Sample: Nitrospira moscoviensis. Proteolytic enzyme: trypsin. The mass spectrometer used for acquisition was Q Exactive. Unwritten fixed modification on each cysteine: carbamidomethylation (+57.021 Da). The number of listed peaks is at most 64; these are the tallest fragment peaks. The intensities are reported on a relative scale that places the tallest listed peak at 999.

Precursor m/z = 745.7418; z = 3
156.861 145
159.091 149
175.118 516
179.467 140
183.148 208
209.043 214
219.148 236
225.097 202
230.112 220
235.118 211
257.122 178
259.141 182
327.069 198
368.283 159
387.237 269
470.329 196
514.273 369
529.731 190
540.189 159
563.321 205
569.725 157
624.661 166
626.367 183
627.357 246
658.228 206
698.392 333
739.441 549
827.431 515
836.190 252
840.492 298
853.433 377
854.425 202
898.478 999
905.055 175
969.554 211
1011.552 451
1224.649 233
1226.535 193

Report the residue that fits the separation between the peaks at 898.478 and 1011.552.
The gap comes to 113.074. The residue that fits is leucine or isoleucine (L/I), residue mass 113.084.

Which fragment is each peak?
y1 at 175.12 | internal-TQ at 230.11 | internal-QQ at 257.12 | y2-17 at 259.14 | y4 at 514.27 | b6 at 626.37 | y5 at 627.36 | y6 at 698.39 | b7 at 739.44 | y7 at 827.43 | b8 at 840.49 | y8 at 898.48 | y9 at 1011.55 | b11 at 1224.65

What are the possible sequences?
IREGLGLTQQQLAEALHTTR
How sure: very high, 99%

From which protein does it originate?
LexA repressor (lexA, A0A0K2GBJ9), residues 9 to 28.

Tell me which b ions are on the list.
b6, b7, b8 and b11.

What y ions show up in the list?
y1, y4, y5, y6, y7, y8 and y9.